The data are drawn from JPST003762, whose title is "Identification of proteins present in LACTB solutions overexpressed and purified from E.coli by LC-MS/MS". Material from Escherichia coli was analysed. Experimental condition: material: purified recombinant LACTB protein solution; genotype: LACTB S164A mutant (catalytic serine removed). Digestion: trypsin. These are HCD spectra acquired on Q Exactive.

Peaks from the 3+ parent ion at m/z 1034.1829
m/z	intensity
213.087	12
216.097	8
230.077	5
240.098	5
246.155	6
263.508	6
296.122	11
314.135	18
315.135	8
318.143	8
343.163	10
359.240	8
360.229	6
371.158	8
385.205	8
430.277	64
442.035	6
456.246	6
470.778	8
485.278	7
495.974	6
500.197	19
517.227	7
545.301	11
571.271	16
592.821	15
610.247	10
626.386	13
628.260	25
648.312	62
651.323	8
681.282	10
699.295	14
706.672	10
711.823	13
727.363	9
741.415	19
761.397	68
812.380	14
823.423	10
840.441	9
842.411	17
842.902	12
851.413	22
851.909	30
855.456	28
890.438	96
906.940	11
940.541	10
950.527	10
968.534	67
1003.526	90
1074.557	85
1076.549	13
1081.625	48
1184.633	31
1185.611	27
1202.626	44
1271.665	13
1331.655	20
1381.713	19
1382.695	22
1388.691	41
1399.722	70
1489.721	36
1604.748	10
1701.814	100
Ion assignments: 246.155: y2, 359.240: y3, 430.277: y4, 545.301: y5, 648.312: y6, 761.397: y7, 890.438: y8, 1003.526: y9, 1074.557: y10, 1202.626: y11, 1331.655: y12, 1388.691: y13, 1489.721: y14, 1604.748: y15, 1701.814: y16, 851.413: y16++, 626.386: b6, 741.415: b7, 855.456: b8, 968.534: b9, 1081.625: b10, 1184.633: b11, 592.821: b11++, 1271.665: b12, 1399.722: b13, 1185.611: y11-NH3, 842.411: y16-H2O++, 842.902: y16-NH3++, 906.940: y17-NH3++, 950.527: b9-H2O, 1381.713: b13-H2O, 1382.695: b13-NH3, 940.541: a9, 213.087: internal-PD, 216.097: internal-SQ, 230.077: internal-DN, 296.122: internal-PDT-H2O, 314.135: internal-PDT, 343.163: internal-IDN, 371.158: internal-PDTG, 385.205: internal-LGVD, 456.246: internal-IDNL, 500.197: internal-PDTGE, 628.260: internal-PDTGEQ, 851.909: y16++ 13C
Interpretation: KLGVDIDNLLCSQPDTGEQALEICDALAR
Probability correct: 0.99
Modifications: none | Chemical formula: C130H218N36O47S2 | Calculated monoisotopic mass: 3099.5217 Da | Bonds covered: 22 of 28 | Protein: Protein RecA (recA, P0A7G8) | Protein positions: 107-135 | Precursor neutral mass: 3099.527 Da